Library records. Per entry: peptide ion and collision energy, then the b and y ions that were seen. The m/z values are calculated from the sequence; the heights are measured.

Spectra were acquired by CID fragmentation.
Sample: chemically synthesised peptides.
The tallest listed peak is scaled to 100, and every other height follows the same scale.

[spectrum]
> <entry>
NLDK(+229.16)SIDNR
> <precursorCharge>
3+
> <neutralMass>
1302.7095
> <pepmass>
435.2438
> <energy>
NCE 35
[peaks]
#1 m/z 175.119; abundance 2; ann y1
#2 m/z 228.134; abundance 20; ann b2
#3 m/z 289.162; abundance 9; ann y2
#4 m/z 343.161; abundance 3; ann b3
#5 m/z 350.713; abundance 36; ann b4(2+)
#6 m/z 394.229; abundance 9; ann b5(2+)
#7 m/z 404.189; abundance 50; ann y3
#8 m/z 450.771; abundance 13; ann b6(2+)
#9 m/z 481.285; abundance 17; ann y6(2+)
#10 m/z 508.285; abundance 10; ann b7(2+)
#11 m/z 517.273; abundance 15; ann y4
#12 m/z 538.799; abundance 100; ann y7(2+)
#13 m/z 565.306; abundance 2; ann b8(2+)
#14 m/z 595.341; abundance 4; ann y8(2+)
#15 m/z 604.305; abundance 24; ann y5

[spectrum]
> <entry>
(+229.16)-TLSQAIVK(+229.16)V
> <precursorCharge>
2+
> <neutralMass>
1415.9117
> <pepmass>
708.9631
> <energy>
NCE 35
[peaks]
#1 m/z 331.218; abundance 16; ann b1
#2 m/z 443.800; abundance 1; ann y6(2+)
#3 m/z 444.302; abundance 18; ann b2
#4 m/z 475.344; abundance 34; ann y2
#5 m/z 531.334; abundance 15; ann b3
#6 m/z 574.413; abundance 36; ann y3
#7 m/z 650.424; abundance 100; ann b8(2+)
#8 m/z 659.393; abundance 62; ann b4
#9 m/z 687.497; abundance 40; ann y4
#10 m/z 730.430; abundance 31; ann b5
#11 m/z 758.534; abundance 28; ann y5
#12 m/z 843.514; abundance 34; ann b6
#13 m/z 886.592; abundance 18; ann y6
#14 m/z 942.582; abundance 31; ann b7
#15 m/z 973.624; abundance 43; ann y7
#16 m/z 1086.708; abundance 21; ann y8

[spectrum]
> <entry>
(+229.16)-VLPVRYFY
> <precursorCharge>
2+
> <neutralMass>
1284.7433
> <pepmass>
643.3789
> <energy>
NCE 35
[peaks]
#1 m/z 182.081; abundance 1; ann y1
#2 m/z 329.239; abundance 94; ann b1
#3 m/z 374.195; abundance 1; ann y5(2+)
#4 m/z 397.776; abundance 100; ann b5(2+)
#5 m/z 422.721; abundance 6; ann y6(2+)
#6 m/z 442.323; abundance 93; ann b2
#7 m/z 479.263; abundance 34; ann y7(2+)
#8 m/z 492.213; abundance 15; ann y3
#9 m/z 539.375; abundance 61; ann b3
#10 m/z 552.842; abundance 95; ann b7(2+)
#11 m/z 638.444; abundance 7; ann b4
#12 m/z 648.314; abundance 2; ann y4
#13 m/z 747.382; abundance 4; ann y5
#14 m/z 794.545; abundance 5; ann b5
#15 m/z 844.435; abundance 96; ann y6
#16 m/z 957.608; abundance 95; ann b6
#17 m/z 1104.677; abundance 3; ann b7

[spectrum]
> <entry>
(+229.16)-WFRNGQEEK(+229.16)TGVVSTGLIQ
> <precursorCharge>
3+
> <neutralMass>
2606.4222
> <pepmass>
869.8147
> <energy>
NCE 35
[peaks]
#1 m/z 574.296; abundance 5; ann b7(2+)
#2 m/z 638.817; abundance 3; ann b8(2+)
#3 m/z 717.414; abundance 2; ann y7
#4 m/z 730.930; abundance 9; ann y12(2+)
#5 m/z 816.483; abundance 2; ann y8
#6 m/z 817.446; abundance 7; ann b9(2+)
#7 m/z 833.462; abundance 3; ann b4
#8 m/z 887.991; abundance 2; ann y15(2+)
#9 m/z 896.481; abundance 5; ann b11(2+)
#10 m/z 946.015; abundance 21; ann b12(2+)
#11 m/z 995.549; abundance 26; ann b13(2+)
#12 m/z 1039.065; abundance 10; ann b14(2+)
#13 m/z 1089.589; abundance 7; ann b15(2+)
#14 m/z 1096.597; abundance 9; ann y18(2+)
#15 m/z 1118.100; abundance 48; ann b16(2+)
#16 m/z 1147.585; abundance 2; ann b7
#17 m/z 1174.642; abundance 100; ann b17(2+)
#18 m/z 1231.184; abundance 53; ann b18(2+)
#19 m/z 1276.627; abundance 2; ann b8

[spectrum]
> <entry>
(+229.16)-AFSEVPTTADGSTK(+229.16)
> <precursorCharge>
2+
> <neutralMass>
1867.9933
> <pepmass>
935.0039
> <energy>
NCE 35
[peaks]
#1 m/z 301.207; abundance 2; ann b1
#2 m/z 376.276; abundance 26; ann y1
#3 m/z 448.276; abundance 7; ann b2
#4 m/z 477.323; abundance 4; ann y2
#5 m/z 505.272; abundance 2; ann y8(2+)
#6 m/z 535.308; abundance 10; ann b3
#7 m/z 564.355; abundance 3; ann y3
#8 m/z 603.332; abundance 3; ann y10(2+)
#9 m/z 621.377; abundance 71; ann y4
#10 m/z 664.350; abundance 68; ann b4
#11 m/z 667.854; abundance 2; ann y11(2+)
#12 m/z 736.404; abundance 21; ann y5
#13 m/z 763.419; abundance 95; ann b5
#14 m/z 807.441; abundance 9; ann y6
#15 m/z 860.472; abundance 4; ann b6
#16 m/z 908.489; abundance 7; ann y7
#17 m/z 961.519; abundance 2; ann b7
#18 m/z 1009.536; abundance 1; ann y8
#19 m/z 1062.567; abundance 6; ann b8
#20 m/z 1106.589; abundance 100; ann y9
#21 m/z 1133.604; abundance 7; ann b9
#22 m/z 1205.657; abundance 13; ann y10
#23 m/z 1248.631; abundance 40; ann b10
#24 m/z 1334.700; abundance 4; ann y11
#25 m/z 1421.732; abundance 7; ann y12
#26 m/z 1493.732; abundance 7; ann b13
#27 m/z 1568.801; abundance 3; ann y13

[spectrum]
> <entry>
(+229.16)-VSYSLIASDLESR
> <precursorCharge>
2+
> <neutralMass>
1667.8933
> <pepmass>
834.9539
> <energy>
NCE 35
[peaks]
#1 m/z 262.151; abundance 24; ann y2
#2 m/z 329.239; abundance 20; ann b1
#3 m/z 353.672; abundance 2; ann y6(2+)
#4 m/z 389.190; abundance 2; ann y7(2+)
#5 m/z 391.194; abundance 3; ann y3
#6 m/z 416.271; abundance 15; ann b2
#7 m/z 502.275; abundance 2; ann y9(2+)
#8 m/z 504.278; abundance 76; ann y4
#9 m/z 579.334; abundance 17; ann b3
#10 m/z 619.305; abundance 7; ann y5
#11 m/z 627.322; abundance 3; ann y11(2+)
#12 m/z 666.366; abundance 24; ann b4
#13 m/z 670.838; abundance 3; ann y12(2+)
#14 m/z 706.337; abundance 24; ann y6
#15 m/z 777.374; abundance 44; ann y7
#16 m/z 779.450; abundance 44; ann b5
#17 m/z 890.458; abundance 22; ann y8
#18 m/z 892.534; abundance 90; ann b6
#19 m/z 963.571; abundance 54; ann b7
#20 m/z 1003.542; abundance 12; ann y9
#21 m/z 1050.603; abundance 8; ann b8
#22 m/z 1090.574; abundance 34; ann y10
#23 m/z 1165.630; abundance 100; ann b9
#24 m/z 1253.637; abundance 19; ann y11
#25 m/z 1278.714; abundance 5; ann b10
#26 m/z 1340.669; abundance 56; ann y12
#27 m/z 1407.757; abundance 29; ann b11
#28 m/z 1494.789; abundance 12; ann b12

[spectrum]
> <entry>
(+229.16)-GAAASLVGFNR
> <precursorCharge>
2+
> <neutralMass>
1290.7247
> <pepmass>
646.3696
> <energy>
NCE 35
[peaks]
#1 m/z 287.192; abundance 22; ann b1
#2 m/z 289.162; abundance 3; ann y2
#3 m/z 358.229; abundance 36; ann b2
#4 m/z 429.266; abundance 46; ann b3
#5 m/z 432.240; abundance 1; ann y8(2+)
#6 m/z 436.230; abundance 8; ann y3
#7 m/z 467.759; abundance 2; ann y9(2+)
#8 m/z 493.252; abundance 26; ann y4
#9 m/z 500.303; abundance 39; ann b4
#10 m/z 503.277; abundance 3; ann y10(2+)
#11 m/z 587.335; abundance 55; ann b5
#12 m/z 592.320; abundance 23; ann y5
#13 m/z 700.419; abundance 96; ann b6
#14 m/z 705.404; abundance 20; ann y6
#15 m/z 792.436; abundance 37; ann y7
#16 m/z 799.488; abundance 100; ann b7
#17 m/z 856.509; abundance 65; ann b8
#18 m/z 863.473; abundance 43; ann y8
#19 m/z 934.510; abundance 45; ann y9
#20 m/z 1003.577; abundance 27; ann b9
#21 m/z 1005.548; abundance 22; ann y10
#22 m/z 1117.620; abundance 40; ann b10